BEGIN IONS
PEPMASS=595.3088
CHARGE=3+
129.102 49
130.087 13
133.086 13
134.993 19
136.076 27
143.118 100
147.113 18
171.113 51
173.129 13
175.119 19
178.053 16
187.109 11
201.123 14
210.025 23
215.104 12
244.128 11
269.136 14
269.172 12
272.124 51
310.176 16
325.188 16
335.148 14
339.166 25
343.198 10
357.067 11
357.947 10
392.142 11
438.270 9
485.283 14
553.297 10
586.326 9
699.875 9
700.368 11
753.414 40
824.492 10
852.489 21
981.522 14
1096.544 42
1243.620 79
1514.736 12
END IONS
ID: AVVDGVFDEVSLDKYK (high)
Elemental formula: C81H126N18O27
Calculated monoisotopic mass: 1782.9040 Da
Intensity explained: 71%
Cleavages seen: 11 of 15
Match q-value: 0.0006
Source protein: Peroxiredoxin TSA1 (TSA1, P34760)
Position in protein: 16-31
Species: Saccharomyces cerevisiae
Measured neutral mass: 1782.905 Da
Cleavage: one end was not made by the enzyme
Fragment matches:
129.102 → y1-H2O
130.087 → y1-NH3
136.076 → imm. Y
143.118 → a2
147.113 → y1
171.113 → b2
173.129 → internal SL-CO
187.109 → internal VS
201.123 → internal SL
215.104 → internal VD
244.128 → internal DK
272.124 → internal VDG
310.176 → y2
392.142 → internal FDE
438.270 → y3
553.297 → y4
753.414 → y6
852.489 → y7
981.522 → y8
1096.544 → y9
1243.620 → y10
1514.736 → y13

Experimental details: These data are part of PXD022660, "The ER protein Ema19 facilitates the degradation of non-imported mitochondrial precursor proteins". Species listed for the study: Chlamydomonas reinhardtii and Saccharomyces cerevisiae. The study asks how the ER membrane protein Ema19 affects the fate of mitochondrial precursor proteins that fail to be imported in yeast. The proteins were cleaved with trypsin. The instrument used was Q Exactive HF. Fragment peaks have been charge-reduced to 1+ wherever their charge could be determined.